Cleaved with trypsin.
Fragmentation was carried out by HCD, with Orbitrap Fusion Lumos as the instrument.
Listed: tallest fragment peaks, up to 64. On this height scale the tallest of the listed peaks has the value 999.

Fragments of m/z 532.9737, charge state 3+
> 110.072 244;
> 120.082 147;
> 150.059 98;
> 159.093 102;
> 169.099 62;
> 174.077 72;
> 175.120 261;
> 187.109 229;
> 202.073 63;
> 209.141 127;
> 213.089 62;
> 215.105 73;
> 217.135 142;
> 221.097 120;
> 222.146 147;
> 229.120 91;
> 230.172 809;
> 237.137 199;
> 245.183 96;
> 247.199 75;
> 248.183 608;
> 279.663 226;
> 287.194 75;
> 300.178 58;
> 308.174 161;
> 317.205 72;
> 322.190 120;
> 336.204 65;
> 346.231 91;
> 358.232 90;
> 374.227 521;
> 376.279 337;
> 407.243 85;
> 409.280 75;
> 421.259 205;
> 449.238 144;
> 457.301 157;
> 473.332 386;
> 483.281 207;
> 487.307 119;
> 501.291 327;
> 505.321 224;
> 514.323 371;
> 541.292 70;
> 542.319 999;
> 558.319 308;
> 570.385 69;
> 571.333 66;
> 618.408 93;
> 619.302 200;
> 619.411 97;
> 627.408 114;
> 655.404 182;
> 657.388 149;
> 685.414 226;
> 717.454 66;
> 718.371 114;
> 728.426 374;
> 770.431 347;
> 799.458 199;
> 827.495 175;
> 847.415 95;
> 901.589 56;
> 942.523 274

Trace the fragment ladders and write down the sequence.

Neutral precursor mass: 1595.899 Da, from m/z 532.9737 at charge 3+.

Series: y; read from: C-terminus; start: water plus a proton (19.018):
y1 175.120: +156.102 = R
y2 322.190: +147.070 = F
y3 421.259: +99.069 = V
y4 558.319: +137.060 = H
y5 657.388: +99.069 = V
y6 728.426: +71.038 = A
y7 827.495: +99.069 = V
y8 942.523: +115.028 = a gap consistent with D
Spacing between the final y ion and MH+: 654.38 = residues left unassigned

b ladder as read from the N-terminus, with a proton (1.007) as the base:
b1 287.194: +286.187 = G with the terminal +229.16
b2 374.227: +87.033 = S
b4 542.319: +168.092 = possibly A + P
b5 655.404: +113.085 = L/I
b6 770.431: +115.027 = a gap consistent with D

Result: (+229.16)-GS[gap 168.092]L[gap 115.027]VAVHVFR, incomplete where a mass is shown. L = Leu or Ile.

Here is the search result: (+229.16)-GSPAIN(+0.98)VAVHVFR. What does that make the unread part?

PA weighs 168.090, for the gap of 168.092.
N(+0.98) weighs 115.027, for the gap of 115.027.
The whole peptide comes to 1595.899 Da, against 1595.899 measured.

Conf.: almost certain
Ion assignments: 110.072 = imm H | 120.082 = imm F | 175.120 = y1 | 230.172 = intact tag | 279.663 = y4^2 | 287.194 = b1 | 308.174 = int(AVH) | 322.190 = y2 | 336.204 = int(VHV) | 346.231 = a2 | 374.227 = b2 | 407.243 = int(VAVH) | 421.259 = y3 | 514.323 = a4 | 541.292 = y4-17 | 542.319 = b4 | 558.319 = y4 | 627.408 = a5 | 655.404 = b5 | 657.388 = y5 | 728.426 = y6 | 770.431 = b6 | 827.495 = y7 | 942.523 = y8